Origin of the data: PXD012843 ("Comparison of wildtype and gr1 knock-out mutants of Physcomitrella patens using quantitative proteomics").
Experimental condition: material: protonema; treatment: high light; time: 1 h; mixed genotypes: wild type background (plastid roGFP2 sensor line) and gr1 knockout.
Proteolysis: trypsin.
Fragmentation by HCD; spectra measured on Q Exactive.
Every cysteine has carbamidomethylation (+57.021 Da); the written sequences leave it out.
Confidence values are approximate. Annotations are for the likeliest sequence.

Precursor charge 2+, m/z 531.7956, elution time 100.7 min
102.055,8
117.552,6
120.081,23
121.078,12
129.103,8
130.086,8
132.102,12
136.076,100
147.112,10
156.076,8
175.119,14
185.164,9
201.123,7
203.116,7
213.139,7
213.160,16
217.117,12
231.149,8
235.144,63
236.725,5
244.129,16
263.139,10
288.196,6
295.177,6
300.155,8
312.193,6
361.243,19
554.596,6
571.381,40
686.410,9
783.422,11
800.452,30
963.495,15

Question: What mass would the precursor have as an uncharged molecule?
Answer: 1061.577 Da, found by subtracting 1.00728 from the m/z and multiplying the difference by 2.

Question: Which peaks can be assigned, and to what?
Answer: 129.103 = y1-18, 130.086 = y1-17, 136.076 = Y immonium, 147.112 = y1, 235.144 = a2, 263.139 = b2, 312.193 = int. PIT, 361.243 = y3, 571.381 = y5, 686.410 = y6, 783.422 = y7-17, 800.452 = y7

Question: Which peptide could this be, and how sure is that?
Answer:
  VYNDPITLK: very high, 99%

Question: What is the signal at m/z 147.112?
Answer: The peak at m/z 147.112 is y1: the last residue (K), charge 1+.

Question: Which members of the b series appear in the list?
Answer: b2.